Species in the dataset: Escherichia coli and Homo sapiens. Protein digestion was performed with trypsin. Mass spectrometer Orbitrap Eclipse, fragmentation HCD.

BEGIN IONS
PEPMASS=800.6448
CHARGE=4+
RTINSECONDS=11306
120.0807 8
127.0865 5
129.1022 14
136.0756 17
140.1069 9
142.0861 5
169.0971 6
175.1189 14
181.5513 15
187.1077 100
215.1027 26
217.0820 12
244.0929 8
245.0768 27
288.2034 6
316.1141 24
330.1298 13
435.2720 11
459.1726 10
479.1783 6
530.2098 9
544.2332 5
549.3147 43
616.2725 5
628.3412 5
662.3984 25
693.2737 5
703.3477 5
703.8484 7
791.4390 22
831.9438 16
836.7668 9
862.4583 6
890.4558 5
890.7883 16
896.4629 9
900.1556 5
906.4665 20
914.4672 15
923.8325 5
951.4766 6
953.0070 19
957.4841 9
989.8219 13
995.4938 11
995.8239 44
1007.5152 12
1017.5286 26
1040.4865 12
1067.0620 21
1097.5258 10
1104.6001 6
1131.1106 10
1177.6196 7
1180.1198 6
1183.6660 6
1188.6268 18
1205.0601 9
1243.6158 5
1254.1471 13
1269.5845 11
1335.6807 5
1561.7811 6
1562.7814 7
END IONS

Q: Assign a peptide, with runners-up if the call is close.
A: DVDEAYMN(+0.98)KVELESRLEGLTDEINFLR
Assignment confidence: very strong

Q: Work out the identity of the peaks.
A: {"175.1189": "y1", "288.2034": "y2", "435.2720": "y3", "549.3147": "y4", "662.3984": "y5", "791.4390": "y6", "906.4665": "y7", "1007.5152": "y8", "1177.6196": "y10", "831.9438": "y14^2", "896.4629": "y15^2", "953.0070": "y16^2", "1017.5286": "y17^2", "1067.0620": "y18^2", "1131.1106": "y19^2", "1188.6268": "y20^2", "1254.1471": "y21^2", "1335.6807": "y22^2", "890.7883": "y22^3", "914.4672": "y23^3", "957.4841": "y24^3", "995.8239": "y25^3", "215.1027": "b2", "330.1298": "b3", "459.1726": "b4", "530.2098": "b5", "693.2737": "b6", "1040.4865": "b18^2", "1205.0601": "b21^2", "1269.5845": "b22^2", "1180.1198": "y20-NH3^2", "187.1077": "a2", "217.0820": "int(ES)", "245.0768": "int(DE)", "316.1141": "int(DEA)", "479.1783": "int(DEAY)", "120.0807": "F immonium", "136.0756": "Y immonium"}

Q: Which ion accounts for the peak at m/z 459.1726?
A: The peak at m/z 459.1726 comes from b4, that is, the first 4 residues (DVDE), charge 1+.

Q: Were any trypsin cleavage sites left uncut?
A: The sequence shows 2: after K9 and R15.

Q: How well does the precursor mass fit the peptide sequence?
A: Using the theoretical m/z of 800.6420, one obtains an error of +3.4 ppm.